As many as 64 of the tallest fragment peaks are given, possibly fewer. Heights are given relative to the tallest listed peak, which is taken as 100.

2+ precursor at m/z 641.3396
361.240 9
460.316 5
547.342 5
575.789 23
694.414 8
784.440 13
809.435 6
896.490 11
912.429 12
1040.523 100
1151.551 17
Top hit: IQGSSDFSVLTK
Posterior probability: 99%
Chemical formula: C56H92N14O20; Error: +2.7 ppm; Matched intensity: 83%; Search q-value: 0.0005; Residues whose order the peaks leave open: I1-Q2, G3-S5, L10-K12
Fragment ions: 361.24 y3 | 460.32 y4 | 547.34 y5 | 694.41 y6 | 809.44 y7 | 1040.52 y10 | 1151.55 y11-NH3 | 575.79 y11-H2O(2+)

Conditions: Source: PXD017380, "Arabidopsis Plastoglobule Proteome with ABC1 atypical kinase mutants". The sample was sourced from Arabidopsis thaliana. Sample details: strain: Col-0; time: 2.5 weeks growth; medium: soil, 16 hour photoperiod. The peptides come from proteins digested with trypsin. The peptides were measured on Q Exactive.